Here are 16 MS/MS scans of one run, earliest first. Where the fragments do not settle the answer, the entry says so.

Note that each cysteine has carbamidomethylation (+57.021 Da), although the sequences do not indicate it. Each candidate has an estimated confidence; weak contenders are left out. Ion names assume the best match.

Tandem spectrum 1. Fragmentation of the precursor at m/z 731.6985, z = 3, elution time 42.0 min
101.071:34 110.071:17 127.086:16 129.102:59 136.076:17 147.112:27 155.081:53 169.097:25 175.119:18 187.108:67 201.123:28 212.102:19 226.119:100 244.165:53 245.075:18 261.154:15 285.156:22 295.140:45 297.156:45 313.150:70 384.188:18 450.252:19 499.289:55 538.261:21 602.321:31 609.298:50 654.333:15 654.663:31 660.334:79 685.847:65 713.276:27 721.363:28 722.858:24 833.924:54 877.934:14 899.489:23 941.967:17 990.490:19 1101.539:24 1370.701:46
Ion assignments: 147.11 is y1 +K; 244.17 is y2 +P; 499.29 is y5 +PSA; 899.49 is y9; 450.25 is y9 2+; 1101.54 is y11 +SN[Deamidated]; 1370.70 is y14 +PAT; 685.85 is y14 2+; 721.36 is y15 2+ +A; 833.92 is y17 2+ +PQ; 660.33 is y21 3+; 129.10 is y1-H2O; 187.11 is a2; 226.12 is internal PGA; 295.14 is internal SPQ-H2O; 297.16 is internal PQA; 313.15 is internal SPQ; 384.19 is internal ASPQ; 538.26 is internal PGASPQ; 101.07 is Imm-Q
Best hit: DVPGASPQAPATSN[Deamidated]GNTKPSAPK, probability 0.85; alternatively something unlisted, probability 0.15
Mods: deamidation on N14 | Cleavages seen: 9 of 22 | Observed mass: 2192.074 Da | Order not fixed by the main ion series: D1-V2, P3-S6, P7-Q8, P10-T12, S13-N14, G15-K18, P19-A21

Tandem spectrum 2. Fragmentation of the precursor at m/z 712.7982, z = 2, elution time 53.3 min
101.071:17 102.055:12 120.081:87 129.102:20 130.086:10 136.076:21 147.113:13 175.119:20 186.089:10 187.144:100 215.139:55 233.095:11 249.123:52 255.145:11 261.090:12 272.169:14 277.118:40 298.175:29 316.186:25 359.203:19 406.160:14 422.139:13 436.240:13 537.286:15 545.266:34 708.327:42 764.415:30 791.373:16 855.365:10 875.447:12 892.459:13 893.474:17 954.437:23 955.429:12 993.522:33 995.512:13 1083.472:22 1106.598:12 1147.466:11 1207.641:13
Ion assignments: 175.12 is y1 +R; 272.17 is y2 +P; 359.20 is y3 +S; 545.27 is y5 +GE; 708.33 is y6 +Y; 855.37 is y7 +M[Oxidation]; 1147.47 is y9 +EY; 277.12 is b2 +FE; 406.16 is b3 +E; 255.15 is y2-NH3; 1083.47 is y9-CH4SO; 249.12 is a2; 102.06 is Imm-E; 120.08 is Imm-F; 136.08 is Imm-Y
Best hit: FEEYM[Oxidation]YGESPR via the M+1 peak, probability 0.99
Mods: oxidation on M5 | Cleavages seen: 8 of 10 | Observed mass: 1423.582 Da (M+1 peak) | Order not fixed by the main ion series: F1-E2, G7-E8

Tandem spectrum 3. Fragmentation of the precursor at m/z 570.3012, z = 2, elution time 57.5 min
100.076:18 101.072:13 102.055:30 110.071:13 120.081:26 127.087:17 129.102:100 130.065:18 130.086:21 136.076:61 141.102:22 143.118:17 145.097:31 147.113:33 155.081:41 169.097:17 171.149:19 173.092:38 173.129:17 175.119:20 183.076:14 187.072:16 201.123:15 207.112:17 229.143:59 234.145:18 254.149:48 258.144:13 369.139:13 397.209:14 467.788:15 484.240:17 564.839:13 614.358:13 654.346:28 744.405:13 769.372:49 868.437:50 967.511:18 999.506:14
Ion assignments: 147.11 is y1 +K; 234.15 is y2 +S; 397.21 is y3 +Y; 484.24 is y4 +S; 654.35 is y6 +GL; 769.37 is y7 +D; 868.44 is y8 +V; 967.51 is y9 +V; 173.09 is b2 +AT; 129.10 is y1-H2O; 130.09 is y1-NH3; 155.08 is b2-H2O; 254.15 is b3-H2O; 145.10 is a2; 173.13 is internal TV-CO; 201.12 is internal TV; 258.14 is internal GLS; 136.08 is Imm-Y
Best hit: ATVVDGLSYSK, probability 0.99
Mods: none | Cleavages seen: 8 of 10 | Observed mass: 1138.588 Da | Termini: one end was not made by the enzyme | Order not fixed by the main ion series: A1-T2, G6-L7

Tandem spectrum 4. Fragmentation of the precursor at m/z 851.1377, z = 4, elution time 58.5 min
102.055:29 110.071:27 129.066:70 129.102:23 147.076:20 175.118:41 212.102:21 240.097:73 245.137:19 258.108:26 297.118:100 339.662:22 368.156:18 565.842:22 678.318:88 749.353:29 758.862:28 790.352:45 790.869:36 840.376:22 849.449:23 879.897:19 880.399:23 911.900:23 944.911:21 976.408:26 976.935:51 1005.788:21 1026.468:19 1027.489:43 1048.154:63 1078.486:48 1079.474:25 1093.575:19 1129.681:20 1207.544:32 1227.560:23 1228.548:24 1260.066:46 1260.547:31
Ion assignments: 175.12 is y1 +R; 678.32 is y6; 339.66 is y6 2+; 749.35 is y7 +A; 1078.49 is y11; 790.35 is y15 2+; 911.90 is y18 2+ +GGE; 258.11 is b2 +EQ; 879.90 is y18-CH4SO 2+; 240.10 is b2-H2O; 297.12 is b3-H2O; 368.16 is b4-H2O; 102.06 is a1; 129.07 is internal GA; 110.07 is Imm-H; 880.40 is y18-CH4SO 2+ M+1
Best hit: EQGAGTTVHPGAAGNVEGGEPM[Oxidation]KEGGSQAPGYADR via the M+3 peak, probability 0.45; alternatively EQGAGTTVHPGAAGN[Deamidated]VEGGEPM[Oxidation]KEGGSQAPGYADR via the M+2 peak, probability 0.40
Deamidation and a 13C precursor both add about 1 Da.
Observed mass: 3400.522 Da (M+3 peak)

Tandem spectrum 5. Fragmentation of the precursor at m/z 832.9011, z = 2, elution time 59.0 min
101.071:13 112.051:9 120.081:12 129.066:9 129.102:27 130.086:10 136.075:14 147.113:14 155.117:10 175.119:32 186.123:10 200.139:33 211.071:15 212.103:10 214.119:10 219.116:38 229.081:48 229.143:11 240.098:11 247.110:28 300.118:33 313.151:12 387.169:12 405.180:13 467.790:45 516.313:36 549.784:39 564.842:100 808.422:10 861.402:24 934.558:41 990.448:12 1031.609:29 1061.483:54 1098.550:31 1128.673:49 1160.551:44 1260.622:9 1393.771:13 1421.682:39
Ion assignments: 175.12 is y1 +R; 861.40 is y8; 990.45 is y9 +E; 1061.48 is y10 +A; 1160.55 is y11 +V; 247.11 is b2 +M[Oxidation]V; 405.18 is b4 +SA; 387.17 is b4-H2O; 219.12 is a2
Best hit: M[Oxidation]VSAVVAEGGELESNR via the M+1 peak, probability 0.90
Mods: oxidation on M1 | Cleavages seen: 7 of 15 | Observed mass: 1663.788 Da (M+1 peak) | Order not fixed by the main ion series: M1-V2, S3-A4, G9-N15

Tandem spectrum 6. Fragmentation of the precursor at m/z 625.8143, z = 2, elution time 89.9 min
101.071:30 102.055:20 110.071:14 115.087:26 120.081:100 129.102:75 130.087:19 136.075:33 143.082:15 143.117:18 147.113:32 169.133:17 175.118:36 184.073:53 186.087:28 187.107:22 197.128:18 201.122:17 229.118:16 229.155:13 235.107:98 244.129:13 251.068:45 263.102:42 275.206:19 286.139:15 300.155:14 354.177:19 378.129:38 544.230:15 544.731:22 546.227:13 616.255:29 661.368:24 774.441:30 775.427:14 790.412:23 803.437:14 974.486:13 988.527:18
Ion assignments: 175.12 is y1 +R; 661.37 is y5; 803.44 is y7 +AA; 186.09 is b2 +AN; 102.06 is Imm-E; 120.08 is Imm-F
Best hit: ANFDAAPLEFR, probability 0.45; alternatively DFDVGDLVDKK, probability 0.30; alternatively something unlisted, probability 0.25
Another sequence also explains some of the peaks.
Observed mass: 1249.614 Da

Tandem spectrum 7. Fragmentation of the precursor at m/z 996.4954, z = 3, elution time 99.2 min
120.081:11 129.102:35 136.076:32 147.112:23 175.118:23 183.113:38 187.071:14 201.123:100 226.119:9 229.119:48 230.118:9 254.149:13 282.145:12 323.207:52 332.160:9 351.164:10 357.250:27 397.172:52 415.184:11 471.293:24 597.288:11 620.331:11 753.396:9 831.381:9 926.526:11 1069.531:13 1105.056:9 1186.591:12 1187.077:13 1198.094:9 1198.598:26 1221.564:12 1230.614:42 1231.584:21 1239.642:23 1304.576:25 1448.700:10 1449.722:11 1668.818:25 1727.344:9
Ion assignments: 147.11 is y1 +K; 357.25 is y3 +PL; 471.29 is y4 +N; 926.53 is y8; 1239.64 is y11 +PTD; 620.33 is y11 2+; 1668.82 is y16; 1069.53 is y20 2+; 1105.06 is y21 2+ +A; 1186.59 is y22 2+ +Y; 229.12 is b2 +EV; 415.18 is b4 +AD; 129.10 is y1-H2O; 282.15 is b3-H2O; 397.17 is b4-H2O; 597.29 is b6-H2O; 831.38 is b8-H2O; 201.12 is a2; 187.07 is internal AD; 323.21 is internal PPK; 136.08 is Imm-Y
Best hit: EVADLSYAM[Oxidation]PPKPTSGSPTDQVVENPLK via the M+1 peak, probability 0.85; alternatively something unlisted, probability 0.15
Mods: oxidation on M9 | Cleavages seen: 11 of 27 | Observed mass: 2986.464 Da (M+1 peak) | Order not fixed by the main ion series: E1-V2, A3-D4, L5-S6, M9-K12, P13-S17, P18-D20, Q21-E24, P26-L27

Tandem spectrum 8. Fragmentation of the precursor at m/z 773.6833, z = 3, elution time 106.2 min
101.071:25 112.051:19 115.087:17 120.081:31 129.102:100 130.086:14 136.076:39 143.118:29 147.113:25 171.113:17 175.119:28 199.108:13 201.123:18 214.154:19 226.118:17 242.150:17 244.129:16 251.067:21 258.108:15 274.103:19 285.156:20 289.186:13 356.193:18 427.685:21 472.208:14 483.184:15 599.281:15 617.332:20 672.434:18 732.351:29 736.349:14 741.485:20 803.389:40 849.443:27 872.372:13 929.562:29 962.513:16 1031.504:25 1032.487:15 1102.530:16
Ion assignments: 147.11 is y1 +K; 289.19 is y3 +AA; 732.35 is y8; 803.39 is y9 +A; 1031.50 is y11 +DL; 1102.53 is y12 +A; 599.28 is b6; 872.37 is b9 +DSA; 129.10 is y1-H2O; 130.09 is y1-NH3; 201.12 is y2-NH3; 483.18 is b5-NH3; 101.07 is a1; 258.11 is internal DAA; 274.10 is internal DSA
Best hit: QANDAVDSAASDAADLADGAAEAAK via the M+1 peak, probability 0.90
Mods: none | Cleavages seen: 8 of 24 | Observed mass: 2318.028 Da (M+1 peak) | Order not fixed by the main ion series: Q1-V6, D7-A9, A10-A13, D15-L16, D18-E22

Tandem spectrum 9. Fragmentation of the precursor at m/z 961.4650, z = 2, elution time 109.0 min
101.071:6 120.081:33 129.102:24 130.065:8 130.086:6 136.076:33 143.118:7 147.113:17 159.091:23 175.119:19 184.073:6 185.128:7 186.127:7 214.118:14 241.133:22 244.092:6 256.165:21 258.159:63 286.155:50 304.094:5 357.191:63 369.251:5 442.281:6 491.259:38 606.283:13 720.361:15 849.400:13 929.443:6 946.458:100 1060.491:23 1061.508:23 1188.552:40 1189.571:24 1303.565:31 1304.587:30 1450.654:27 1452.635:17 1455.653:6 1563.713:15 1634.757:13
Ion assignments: 175.12 is y1 +R; 491.26 is y5; 606.28 is y6 +D; 849.40 is y9 +GSV; 946.46 is y10 +P; 1060.49 is y11 +N; 1188.55 is y13 +GA; 1303.57 is y14 +D; 1450.65 is y15 +F; 1563.71 is y16 +L; 1634.76 is y17 +A; 286.16 is b2 +WV; 357.19 is b3 +A; 929.44 is y10-NH3; 258.16 is a2; 185.13 is internal AL; 244.09 is internal DGA; 120.08 is Imm-F; 159.09 is Imm-W
Best hit: WVALFDGANPGSVDATSGR via the M+2 peak, probability 0.99
Mods: none | Cleavages seen: 11 of 18 | Observed mass: 1920.915 Da (M+2 peak) | Order not fixed by the main ion series: W1-V2, G7-A8, G11-V13, A15-G18

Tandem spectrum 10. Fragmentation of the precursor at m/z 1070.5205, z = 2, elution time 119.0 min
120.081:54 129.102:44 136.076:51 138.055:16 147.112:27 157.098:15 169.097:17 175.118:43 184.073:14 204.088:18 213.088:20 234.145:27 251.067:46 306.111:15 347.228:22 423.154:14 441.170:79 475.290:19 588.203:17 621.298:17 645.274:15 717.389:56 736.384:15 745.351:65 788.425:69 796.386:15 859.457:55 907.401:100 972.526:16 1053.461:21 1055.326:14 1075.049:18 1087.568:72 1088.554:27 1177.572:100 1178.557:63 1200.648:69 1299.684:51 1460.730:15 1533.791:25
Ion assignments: 147.11 is y1 +K; 234.15 is y2 +S; 347.23 is y3 +I; 475.29 is y5 +GA; 717.39 is y9; 788.43 is y10 +A; 859.46 is y11 +A; 1087.57 is y13 +DL; 1200.65 is y14 +I; 129.10 is y1-H2O; 441.17 is b5-H2O; 588.20 is b6-H2O; 306.11 is internal AM[Oxidation]S; 120.08 is Imm-F
Best hit: EGSNAM[Oxidation]SFVIDLAAGGGAGAISK via the M+1 peak, probability 0.90
Mods: oxidation on M6 | Cleavages seen: 9 of 22 | Observed mass: 2139.026 Da (M+1 peak) | Order not fixed by the main ion series: E1-V9, D11-L12, G15-A18, G19-A20

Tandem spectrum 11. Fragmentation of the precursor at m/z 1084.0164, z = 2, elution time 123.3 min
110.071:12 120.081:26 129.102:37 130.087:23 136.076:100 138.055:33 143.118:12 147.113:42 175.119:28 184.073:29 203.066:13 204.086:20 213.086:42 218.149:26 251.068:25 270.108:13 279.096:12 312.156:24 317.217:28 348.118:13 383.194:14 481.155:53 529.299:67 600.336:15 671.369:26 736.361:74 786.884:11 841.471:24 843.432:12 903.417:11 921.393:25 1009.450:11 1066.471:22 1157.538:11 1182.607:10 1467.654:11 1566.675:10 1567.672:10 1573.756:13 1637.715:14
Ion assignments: 147.11 is y1 +K; 218.15 is y2 +A; 317.22 is y3 +V; 529.30 is y5 +PD; 600.34 is y6 +A; 671.37 is y7 +A; 841.47 is y9 +GI; 1182.61 is y12 +GHF; 786.88 is y16 2+; 843.43 is y17 2+ +I; 203.07 is b2 +DS; 481.16 is b4 +YD; 1566.68 is b15; 1637.72 is b16 +A; 129.10 is y1-H2O; 130.09 is y1-NH3; 348.12 is b3-H2O; 213.09 is internal PD; 279.10 is internal YD; 312.16 is internal PDV; 383.19 is internal APDV; 110.07 is Imm-H; 120.08 is Imm-F; 136.08 is Imm-Y; 1567.67 is b15 M+1
Best hit: DSYDIGEGFGHFGIAAPDVAK via the M+1 peak, probability 0.99
Mods: none | Cleavages seen: 11 of 20 | Observed mass: 2166.018 Da (M+1 peak) | Order not fixed by the main ion series: D1-S2, Y3-D4, G6-F9, G10-F12, G13-I14, P17-D18

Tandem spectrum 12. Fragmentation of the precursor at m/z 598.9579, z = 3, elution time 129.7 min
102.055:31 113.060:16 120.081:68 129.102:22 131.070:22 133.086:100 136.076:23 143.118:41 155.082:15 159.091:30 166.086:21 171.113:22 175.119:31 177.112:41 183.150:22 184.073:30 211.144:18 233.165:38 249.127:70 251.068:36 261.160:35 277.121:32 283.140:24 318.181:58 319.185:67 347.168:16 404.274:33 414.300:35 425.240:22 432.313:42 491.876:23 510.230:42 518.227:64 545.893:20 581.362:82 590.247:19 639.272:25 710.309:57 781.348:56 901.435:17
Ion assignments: 175.12 is y1 +R; 347.17 is y3 +GD; 510.23 is y4 +Y; 639.27 is y5 +E; 710.31 is y6 +A; 781.35 is y7 +A; 277.12 is b2 +M[Dioxidation]I; 901.44 is b8; 249.13 is a2; 425.24 is internal PLVD; 102.06 is Imm-E; 136.08 is Imm-Y
Best hit: M[Dioxidation]IAPLVDEIAAEYGDR, probability 0.80; alternatively something unlisted, probability 0.20
Observed mass: 1793.852 Da

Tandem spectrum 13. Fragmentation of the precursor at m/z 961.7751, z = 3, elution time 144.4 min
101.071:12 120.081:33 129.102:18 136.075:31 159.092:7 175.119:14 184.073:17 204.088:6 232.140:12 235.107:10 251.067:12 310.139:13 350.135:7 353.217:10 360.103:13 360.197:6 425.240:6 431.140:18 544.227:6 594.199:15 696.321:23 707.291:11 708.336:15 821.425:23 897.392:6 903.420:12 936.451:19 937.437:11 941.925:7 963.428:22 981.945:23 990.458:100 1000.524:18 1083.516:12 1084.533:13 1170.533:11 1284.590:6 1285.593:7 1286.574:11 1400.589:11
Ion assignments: 175.12 is y1 +R; 232.14 is y2 +G; 360.20 is y3 +Q; 708.34 is y6 +SNF; 821.43 is y7 +L; 936.45 is y8 +D; 1083.52 is y9 +F; 1170.53 is y10 +S; 1284.59 is y11 +N; 941.93 is y17 2+; 990.46 is y18 2+ +P; 544.23 is b5; 707.29 is b6 +Y; 903.42 is b8 +PV; 981.95 is y18-NH3 2+; 235.11 is internal AY; 310.14 is internal PPD; 350.14 is internal DAY; 360.10 is internal DED; 431.14 is internal DEDA; 101.07 is Imm-Q; 120.08 is Imm-F; 136.08 is Imm-Y; 1285.59 is y11 M+1
Best hit: IDEDAYPVPPDSALDNSFDLSNFQGR via the M+1 peak, probability 0.99
Mods: none | Cleavages seen: 13 of 25 | Observed mass: 2882.303 Da (M+1 peak) | Order not fixed by the main ion series: I1-A5, P7-V8, P10-D15, S21-F23

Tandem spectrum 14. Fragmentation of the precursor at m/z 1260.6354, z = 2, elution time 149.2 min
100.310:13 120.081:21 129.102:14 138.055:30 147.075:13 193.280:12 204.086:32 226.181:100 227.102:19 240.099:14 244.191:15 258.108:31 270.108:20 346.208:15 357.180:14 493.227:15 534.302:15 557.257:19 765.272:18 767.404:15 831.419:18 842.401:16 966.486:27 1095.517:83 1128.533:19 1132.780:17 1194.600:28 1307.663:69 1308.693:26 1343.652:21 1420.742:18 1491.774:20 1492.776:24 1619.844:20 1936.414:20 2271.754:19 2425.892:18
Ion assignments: 767.40 is y6; 966.49 is y8 +AQ; 1095.52 is y9 +E; 1194.60 is y10 +V; 1307.66 is y11 +L; 1420.74 is y12 +L; 1491.77 is y13 +A; 1619.84 is y14 +Q; 258.11 is b2 +EQ; 129.10 is y1-H2O; 534.30 is y4-NH3; 240.10 is b2-H2O; 1492.78 is y13 M+1
Best hit: EQIDGEDLQALLVEAQSEQYLK via the M+1 peak, probability 0.90
Mods: none | Cleavages seen: 9 of 21 | Observed mass: 2519.256 Da (M+1 peak) | Order not fixed by the main ion series: E1-Q2, I3-L8, A15-Q16, S17-K22

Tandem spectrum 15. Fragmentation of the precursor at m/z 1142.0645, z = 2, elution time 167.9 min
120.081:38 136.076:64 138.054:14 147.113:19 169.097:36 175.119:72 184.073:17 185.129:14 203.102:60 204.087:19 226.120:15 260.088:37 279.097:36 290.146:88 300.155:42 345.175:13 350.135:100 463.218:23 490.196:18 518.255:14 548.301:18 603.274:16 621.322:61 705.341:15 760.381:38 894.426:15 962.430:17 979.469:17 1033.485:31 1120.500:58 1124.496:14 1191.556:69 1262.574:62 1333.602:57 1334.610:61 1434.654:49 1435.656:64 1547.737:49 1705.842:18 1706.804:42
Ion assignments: 175.12 is y1 +R; 290.15 is y2 +D; 518.26 is y4 +LD; 760.38 is y6 +LE; 962.43 is y8 +SD; 1033.49 is y9 +A; 1120.50 is y10 +S; 1191.56 is y11 +A; 1262.57 is y12 +A; 1333.60 is y13 +A; 1434.65 is y14 +T; 1547.74 is y15 +L; 1705.84 is y17 +SA; 279.10 is b2 +YD; 350.14 is b3 +A; 463.22 is b4 +L; 185.13 is internal AL; 300.16 is internal DAL; 136.08 is Imm-Y; 1334.61 is y13 M+1; 1435.66 is y14 M+1
Best hit: YDALLSALTAAASASDLELDDR via the M+2 peak, probability 0.99
Mods: none | Cleavages seen: 16 of 21 | Observed mass: 2282.114 Da (M+2 peak) | Order not fixed by the main ion series: Y1-D2, S6-A7, S15-D16, L17-E18, L19-D20

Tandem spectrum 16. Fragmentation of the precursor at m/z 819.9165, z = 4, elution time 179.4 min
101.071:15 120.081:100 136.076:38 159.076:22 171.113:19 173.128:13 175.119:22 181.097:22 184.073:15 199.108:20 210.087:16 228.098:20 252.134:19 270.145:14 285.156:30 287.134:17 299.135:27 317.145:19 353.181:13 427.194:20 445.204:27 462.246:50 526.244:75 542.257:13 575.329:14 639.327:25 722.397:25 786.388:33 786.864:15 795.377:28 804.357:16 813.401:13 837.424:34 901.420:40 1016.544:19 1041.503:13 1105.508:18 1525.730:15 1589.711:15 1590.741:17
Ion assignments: 175.12 is y1 +R; 526.24 is y4 +GFM[Oxidation]; 639.33 is y5 +L; 786.39 is y6 +F; 901.42 is y7 +D; 1105.51 is y9 +GF; 795.38 is y14 2+; 159.08 is b2 +GT; 317.15 is b4 +SA; 445.20 is b5 +Q; 542.26 is b6 +P; 813.40 is b9 +ASL; 462.25 is y4-CH4SO; 575.33 is y5-CH4SO; 722.40 is y6-CH4SO; 837.42 is y7-CH4SO; 786.86 is y14-NH3 2+; 228.10 is b3-H2O; 299.14 is b4-H2O; 427.19 is b5-H2O; 171.11 is internal GL; 181.10 is internal PT-H2O; 199.11 is internal PT; 252.13 is internal PTA-H2O; 270.15 is internal PTA; 285.16 is internal LNG; 287.13 is internal SAQ; 101.07 is Imm-Q; 120.08 is Imm-F; 136.08 is Imm-Y
Best hit: GTSAQPASLYLSLNGLLPTATNGFDFLGFM[Oxidation]R via the M+1 peak, probability 0.80; alternatively GTSAQPASLYLSLN[Deamidated]GLLPTATNGFDFLGFM[Oxidation]R, probability 0.05
Deamidation and a 13C precursor both add about 1 Da.
Observed mass: 3275.637 Da (M+1 peak)

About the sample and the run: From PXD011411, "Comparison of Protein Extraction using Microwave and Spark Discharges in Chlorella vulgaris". The biological material was derived from Chlorella vulgaris. The study compares protein extraction from the green alga Chlorella vulgaris by classical microwave treatment and by a self-developed spark discharge (plasma), and looks at protein modifications to judge which method is gentler. Proteins were recovered from the supernatant and the pellet, processed either directly after treatment or after 2 h incubation on ice. Pellets bead-homogenised in TRIS/NaCl/TCEP buffer with CHAPS rinse; acetone precipitation, TCEP reduction, iodoacetamide alkylation, trypsin digestion, C18 stage-tip desalting; nano-LC reversed-phase C18 245 min gradient on Q Exactive, DDA Top10 HCD, label-free. Sample details: material: whole cells; treatment: spark discharge; extract: pellet; time: directly processed. Protein digestion was performed with trypsin. Acquisition: HCD on Q Exactive.